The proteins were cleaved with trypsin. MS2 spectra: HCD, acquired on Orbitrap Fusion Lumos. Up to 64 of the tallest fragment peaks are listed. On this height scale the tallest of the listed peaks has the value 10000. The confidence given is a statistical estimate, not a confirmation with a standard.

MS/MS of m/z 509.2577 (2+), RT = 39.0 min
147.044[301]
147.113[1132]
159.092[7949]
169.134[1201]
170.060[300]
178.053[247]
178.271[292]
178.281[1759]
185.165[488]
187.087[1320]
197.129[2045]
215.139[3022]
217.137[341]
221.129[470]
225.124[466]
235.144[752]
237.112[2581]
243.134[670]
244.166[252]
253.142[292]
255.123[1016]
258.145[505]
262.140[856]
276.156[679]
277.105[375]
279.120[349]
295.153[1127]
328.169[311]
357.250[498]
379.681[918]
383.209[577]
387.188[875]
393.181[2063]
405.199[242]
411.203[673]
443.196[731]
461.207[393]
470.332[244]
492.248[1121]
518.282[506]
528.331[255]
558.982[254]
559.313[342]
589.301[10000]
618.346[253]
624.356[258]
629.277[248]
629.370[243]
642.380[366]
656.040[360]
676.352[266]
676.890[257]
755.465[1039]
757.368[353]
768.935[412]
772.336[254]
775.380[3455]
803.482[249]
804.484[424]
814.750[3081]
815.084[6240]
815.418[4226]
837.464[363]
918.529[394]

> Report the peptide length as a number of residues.
The peptide has 8 residues.

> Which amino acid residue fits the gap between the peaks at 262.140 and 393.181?
Gap: 131.041 | Match: methionine (M) | Residue mass: 131.040

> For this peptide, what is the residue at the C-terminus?
K = lysine.

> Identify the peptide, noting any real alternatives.
ELWPVMDK [0.99]

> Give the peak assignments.
y1 at 147.113 | y2 at 262.140 | y3 at 393.181 | y4 at 492.248 | y5 at 589.301 | y5(2+) at 295.153 | y6 at 775.380 | b2 at 243.134 | y6-H2O at 757.368 | y6-NH3(2+) at 379.681 | b2-H2O at 225.124 | b3-H2O at 411.203 | a2 at 215.139 | int. PV-CO at 169.134 | int. PV at 197.129 | int. PVM at 328.169 | int. WPV at 383.209 | int. PVMD at 443.196 | immonium W at 159.092